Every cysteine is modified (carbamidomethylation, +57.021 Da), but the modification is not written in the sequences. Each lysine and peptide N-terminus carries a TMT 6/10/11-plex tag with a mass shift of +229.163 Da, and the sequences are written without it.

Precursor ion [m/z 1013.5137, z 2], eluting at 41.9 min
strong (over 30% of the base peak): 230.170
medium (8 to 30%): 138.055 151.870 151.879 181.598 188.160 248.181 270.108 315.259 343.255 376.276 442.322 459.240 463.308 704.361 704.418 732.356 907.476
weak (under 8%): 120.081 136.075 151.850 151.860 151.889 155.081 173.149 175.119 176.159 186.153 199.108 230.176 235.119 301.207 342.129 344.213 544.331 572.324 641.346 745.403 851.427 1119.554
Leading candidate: IVFDNDADPMSESK
Estimated probability: 90%
Molecular formula: C82[13C]8H142N18[15N]2O30S; Precursor error: -0.1 ppm; Cleavages seen: 6 of 13; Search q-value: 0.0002; Source protein: Integrin subunit alpha 6 (Itga6, A0ABK0LL92); Residues: 97-110; Species: Rattus norvegicus; Measured neutral mass: 2025.013 Da; Order taken from the database: F3-D4, N5-D8, P9-E12
Assigned peaks: [(376.276, "y(1)"), (463.308, "y(2)"), (907.476, "y(6)"), (343.255, "b(1)"), (442.322, "b(2)"), (704.418, "b(4)"), (1119.554, "b(8)"), (315.259, "a(1)"), (120.081, "immonium F"), (230.170, "intact tag")]

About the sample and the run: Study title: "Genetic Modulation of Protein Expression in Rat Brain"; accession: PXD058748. Sample species: Rattus norvegicus. Recorded for this sample: material: whole brain. Proteins were cut into peptides with trypsin. Tandem mass spectra were obtained on Orbitrap Fusion by means of HCD fragmentation.